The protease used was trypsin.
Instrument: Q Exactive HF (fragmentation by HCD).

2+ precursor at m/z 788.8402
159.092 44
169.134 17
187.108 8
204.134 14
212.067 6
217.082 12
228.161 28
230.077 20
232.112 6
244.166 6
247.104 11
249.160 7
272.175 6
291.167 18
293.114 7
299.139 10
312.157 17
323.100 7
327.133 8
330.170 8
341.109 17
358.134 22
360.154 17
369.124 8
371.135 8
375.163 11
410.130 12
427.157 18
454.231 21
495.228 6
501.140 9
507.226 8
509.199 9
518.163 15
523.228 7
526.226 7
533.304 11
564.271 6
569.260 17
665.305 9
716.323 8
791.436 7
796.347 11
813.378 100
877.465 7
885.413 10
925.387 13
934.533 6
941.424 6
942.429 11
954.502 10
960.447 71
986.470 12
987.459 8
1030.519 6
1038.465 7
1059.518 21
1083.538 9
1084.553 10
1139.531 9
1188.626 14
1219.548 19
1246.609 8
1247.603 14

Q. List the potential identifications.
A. DNQC[+57.0215]VFPFDYSGK
Certainty: almost certain
Could also be: none

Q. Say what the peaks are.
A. 204.134: y2, 291.167: y3, 454.231: y4, 569.260: y5, 716.323: y6, 813.378: y7, 960.447: y8, 1059.518: y9, 1219.548: y10, 230.077: b2, 358.134: b3, 518.163: b4, 187.108: y2-NH3, 796.347: y7-NH3, 942.429: y8-H2O, 665.305: y11-H2O++, 212.067: b2-H2O, 341.109: b3-NH3, 501.140: b4-NH3, 360.154: internal PFD, 507.226: internal FPFD

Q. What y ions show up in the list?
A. y2, y3, y4, y5, y6, y7, y8, y9 and y10.